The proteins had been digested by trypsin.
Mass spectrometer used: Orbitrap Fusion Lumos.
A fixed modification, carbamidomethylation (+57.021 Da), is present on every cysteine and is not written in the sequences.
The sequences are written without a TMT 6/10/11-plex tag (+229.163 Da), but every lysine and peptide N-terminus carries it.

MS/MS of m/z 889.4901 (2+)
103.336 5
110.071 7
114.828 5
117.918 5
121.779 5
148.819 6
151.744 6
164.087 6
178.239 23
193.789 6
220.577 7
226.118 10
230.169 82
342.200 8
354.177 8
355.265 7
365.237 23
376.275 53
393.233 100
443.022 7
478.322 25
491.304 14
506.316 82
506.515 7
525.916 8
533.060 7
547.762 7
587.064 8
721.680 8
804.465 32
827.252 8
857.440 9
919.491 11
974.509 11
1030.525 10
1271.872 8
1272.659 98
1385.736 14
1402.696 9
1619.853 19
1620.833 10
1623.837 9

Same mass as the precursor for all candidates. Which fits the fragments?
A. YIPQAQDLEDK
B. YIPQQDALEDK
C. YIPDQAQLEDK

(B)

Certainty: 99%
Assignments: 376.275: y1, 491.304: y2, 804.465: y5, 919.491: y6, 1272.659: y9, 1385.736: y10, 393.233: b1, 506.316: b2, 974.509: b6, 1402.696: b10, 1030.525: y7-NH3, 365.237: a1, 478.322: a2, 226.118: internal PQ, 354.177: internal PQQ, 230.169: tag ion